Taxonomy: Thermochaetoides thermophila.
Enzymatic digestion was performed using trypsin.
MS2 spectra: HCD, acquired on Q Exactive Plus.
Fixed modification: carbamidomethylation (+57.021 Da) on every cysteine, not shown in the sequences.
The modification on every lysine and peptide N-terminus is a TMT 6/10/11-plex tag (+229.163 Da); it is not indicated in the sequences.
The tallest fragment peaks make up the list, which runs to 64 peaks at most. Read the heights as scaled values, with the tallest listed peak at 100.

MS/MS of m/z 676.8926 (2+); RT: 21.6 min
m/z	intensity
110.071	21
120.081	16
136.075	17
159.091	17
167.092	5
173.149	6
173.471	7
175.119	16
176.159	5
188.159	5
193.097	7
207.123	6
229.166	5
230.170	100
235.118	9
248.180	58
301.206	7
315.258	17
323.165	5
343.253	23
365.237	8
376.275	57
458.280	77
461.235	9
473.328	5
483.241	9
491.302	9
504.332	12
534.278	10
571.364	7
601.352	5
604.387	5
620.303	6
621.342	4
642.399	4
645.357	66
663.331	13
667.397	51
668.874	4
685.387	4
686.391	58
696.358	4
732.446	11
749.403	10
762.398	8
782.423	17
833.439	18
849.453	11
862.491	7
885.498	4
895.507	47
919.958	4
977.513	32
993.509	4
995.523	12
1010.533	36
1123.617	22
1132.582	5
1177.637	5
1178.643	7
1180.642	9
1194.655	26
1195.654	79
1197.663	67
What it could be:
- LDIDYQK	99%
PTMs: only the fixed ones
Elemental formula: C56[13C]8H103N11[15N]2O18
Theoretical neutral mass: 1351.7753 Da
Backbone bonds with an ion: 6 of 6
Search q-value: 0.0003
From protein: PSP proline-rich domain-containing protein (CTHT_0006280, G0RYD3)
Protein positions: 243-249
Explained peaks:
immonium Y	136.075
whole tag	230.170
a1	315.258
b1	343.253
y1	376.275
b2	458.280
y2	504.332
b3	571.364
y3	667.397
b4	686.391
y4	782.423
b5	849.453
y5	895.507
b6	977.513
y6-NH3	993.509
y6	1010.533